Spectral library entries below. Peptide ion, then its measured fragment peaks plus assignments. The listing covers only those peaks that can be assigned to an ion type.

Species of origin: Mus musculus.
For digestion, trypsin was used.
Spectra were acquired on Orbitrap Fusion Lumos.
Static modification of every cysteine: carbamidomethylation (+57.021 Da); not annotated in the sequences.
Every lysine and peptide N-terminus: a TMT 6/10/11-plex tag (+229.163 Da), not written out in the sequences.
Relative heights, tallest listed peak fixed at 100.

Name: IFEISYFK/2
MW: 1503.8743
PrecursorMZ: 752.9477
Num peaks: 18
120.081 16 Imm-F
136.076 27 Imm-Y
230.171 100 tag ion
315.260 24 a1
343.255 31 b1
376.277 20 y1
490.324 8 b2
523.345 10 y2
591.372 6 a3
619.367 23 b3
686.409 5 y3
704.456 3 a4
732.450 7 b4
773.441 8 y4
801.472 2 b5-H2O
819.483 8 b5
886.524 4 y5
1162.635 6 y7
Confidence: high, 99%

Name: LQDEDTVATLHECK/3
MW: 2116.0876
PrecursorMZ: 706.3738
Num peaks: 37
155.082 4 internal-AT-H2O
173.092 7 internal-AT
189.087 4 internal-DT-CO
199.072 7 internal-DT-H2O
201.124 4 internal-TV
217.082 5 internal-DT
230.171 78 tag ion
239.114 11 internal-HE-CO
251.150 9 internal-LH
267.109 14 internal-HE
272.161 5 internal-TVA
315.260 13 a1
343.255 23 b1
376.276 42 y1
401.708 31 y4(2+)
458.251 5 y5(2+)
471.313 17 b2
536.307 84 y2
586.341 57 b3
647.340 18 y3-H2O
665.350 100 y3
715.384 26 b4
802.410 54 y4
830.411 89 b5
903.462 10 a6
913.448 48 b6-H2O
915.493 11 y5
931.458 82 b6
1002.532 9 a7
1012.517 11 b7-H2O
1016.539 6 y6
1030.526 29 b7
1087.578 7 y7
1101.562 26 b8
1184.601 23 b9-H2O
1202.610 10 b9
1203.615 10 b9 iso1
Confidence: high, 99%

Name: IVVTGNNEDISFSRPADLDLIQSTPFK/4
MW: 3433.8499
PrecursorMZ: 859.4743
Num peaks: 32
120.081 10 Imm-F
198.088 8 internal-QS-H2O
201.124 5 internal-VT
216.098 3 internal-QS
229.118 5 internal-DI
230.171 63 tag ion
242.151 4 internal-IQ
284.125 5 internal-PAD
310.702 10 y3(2+)
315.260 22 a1
343.255 46 b1
376.277 57 y1
414.329 3 a2
442.323 45 b2
512.236 6 internal-PADLD
523.345 31 y2
541.392 31 b3
620.398 100 y3
642.440 11 b4
699.461 9 b5
721.447 6 y4
808.478 15 y5
813.506 10 b6
881.471 5 b14(2+)
919.519 5 y6-NH3
936.538 6 y6
1023.030 6 b17(2+)
1023.531 13 b17(2+) iso1
1128.579 8 b19-NH3(2+)
1137.084 20 b19(2+)
1171.617 18 b9
1284.708 4 b10
Confidence: high, 99%

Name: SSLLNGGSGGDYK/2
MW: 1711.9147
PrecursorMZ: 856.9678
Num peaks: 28
136.076 5 Imm-Y
230.171 100 tag ion
289.208 11 a1
317.203 22 b1
376.240 17 a2
376.277 25 y1
386.225 9 b2-H2O
404.235 47 b2
489.325 24 a3
499.309 6 b3-H2O
517.320 37 b3
539.340 49 y2
602.409 5 a4
630.404 17 b4
654.366 4 y3
711.390 3 y4
744.447 13 b5
768.413 8 y5
801.468 4 b6
848.460 3 precursor-NH3(2+)
912.464 6 y7
945.521 3 b8
969.486 10 y8
1083.529 9 y9
1156.587 3 b11-H2O
1174.595 6 b11
1196.616 4 y10
1309.692 4 y11
Confidence: high, 99%

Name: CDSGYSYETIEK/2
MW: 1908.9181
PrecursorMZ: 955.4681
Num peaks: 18
136.076 13 Imm-Y
230.171 100 tag ion
362.208 14 a1
376.276 31 y1
390.202 14 b1
505.229 36 b2
505.319 21 y2
592.259 7 b3
618.403 7 y3
649.284 14 b4
719.452 9 y4
784.350 21 a5
812.342 7 b5
881.371 7 b6-H2O
899.379 8 b6
900.381 8 b6 iso1
1062.445 7 b7
1191.490 8 b8
Confidence: high, 99%